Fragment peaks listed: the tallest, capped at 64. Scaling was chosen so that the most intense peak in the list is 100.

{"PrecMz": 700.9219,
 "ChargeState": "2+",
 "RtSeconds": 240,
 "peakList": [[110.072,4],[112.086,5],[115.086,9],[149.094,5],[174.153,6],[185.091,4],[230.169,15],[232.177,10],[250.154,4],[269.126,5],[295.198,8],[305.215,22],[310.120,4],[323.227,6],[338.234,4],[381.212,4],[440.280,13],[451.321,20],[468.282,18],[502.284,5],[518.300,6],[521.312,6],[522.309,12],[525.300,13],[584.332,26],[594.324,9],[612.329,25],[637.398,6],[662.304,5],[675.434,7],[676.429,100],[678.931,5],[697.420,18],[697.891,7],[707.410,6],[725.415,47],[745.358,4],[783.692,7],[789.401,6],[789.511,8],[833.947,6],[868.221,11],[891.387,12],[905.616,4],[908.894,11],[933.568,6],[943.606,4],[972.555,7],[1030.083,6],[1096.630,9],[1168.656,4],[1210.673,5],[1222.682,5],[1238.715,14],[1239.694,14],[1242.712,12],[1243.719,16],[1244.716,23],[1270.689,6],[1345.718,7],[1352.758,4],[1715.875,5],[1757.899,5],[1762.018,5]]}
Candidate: [+304.2071]-YGSLPQK[+304.2071]
Chance of being right: 0.95
Modified residues: a TMTpro tag on the N-terminus and a TMTpro tag on K7
Mass error: -2.0 ppm
Share of listed intensity explained: 48%
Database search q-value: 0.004
Source protein: Myelin basic protein (MBP, P02686)
Location: 203-209
Protein's organism: Homo sapiens
Precursor neutral mass: 1399.829 Da
Matched peaks:
305.215 → whole tag
440.280 → a1
451.321 → y1
468.282 → b1
525.300 → b2
584.332 → a3
594.324 → b3-H2O
612.329 → b3
676.429 → y3
697.420 → a4
707.410 → b4-H2O
725.415 → b4
789.511 → y4
933.568 → y6

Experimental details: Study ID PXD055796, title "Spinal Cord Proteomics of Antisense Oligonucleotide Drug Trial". The sample was obtained from Homo sapiens. The sample: run type: fraction series; material: spinal cord tissue; extract: high-pH reversed-phase peptide fraction; fraction: 23. The proteins had been digested by trypsin. Which instrument and fragmentation? Orbitrap Astral and HCD.